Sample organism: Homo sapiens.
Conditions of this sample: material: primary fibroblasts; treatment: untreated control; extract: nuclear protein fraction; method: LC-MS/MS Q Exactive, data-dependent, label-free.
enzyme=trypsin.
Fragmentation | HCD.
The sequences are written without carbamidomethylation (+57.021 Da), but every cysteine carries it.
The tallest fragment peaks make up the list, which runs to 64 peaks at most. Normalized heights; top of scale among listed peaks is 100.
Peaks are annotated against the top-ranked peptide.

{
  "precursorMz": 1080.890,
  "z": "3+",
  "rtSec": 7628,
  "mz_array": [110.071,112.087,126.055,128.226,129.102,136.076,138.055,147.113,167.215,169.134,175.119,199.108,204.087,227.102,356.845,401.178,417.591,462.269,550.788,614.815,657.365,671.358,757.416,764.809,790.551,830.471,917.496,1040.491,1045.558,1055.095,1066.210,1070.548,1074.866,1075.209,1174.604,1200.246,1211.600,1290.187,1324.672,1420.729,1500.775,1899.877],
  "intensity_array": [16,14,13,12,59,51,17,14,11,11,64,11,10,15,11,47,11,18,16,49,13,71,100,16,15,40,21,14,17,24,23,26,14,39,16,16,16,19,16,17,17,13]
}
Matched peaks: 671.358 -> b(11)++ | 175.119 -> y(1) | 614.815 -> b(10)++ | 401.178 -> b(3) | 830.471 -> y(8) | 1075.209 -> parent-NH3+++ iso1 | 1070.548 -> y(20)++ | 917.496 -> y(9) | 462.269 -> y(4) | 1045.558 -> y(10) | 1324.672 -> b(11)-NH3 | 1211.600 -> b(10)-NH3 | 550.788 -> b(9)++ | 1174.604 -> y(11) | 112.087 -> imm. R-NH3 | 1074.866 -> parent-NH3+++
Candidates:
1) REDRVTTEIQLPSQSPVEEQSPASLSSLR via the M+1 peak 90%
Mods: none
Calculated mass: 3238.6430 Da
Explained intensity: 47%
Protein match: LIM domain only protein 7 (LMO7, Q8WWI1)
Residues: 853-881
Protein's organism: Homo sapiens
Observed mass: 3239.648 Da (M+1 peak)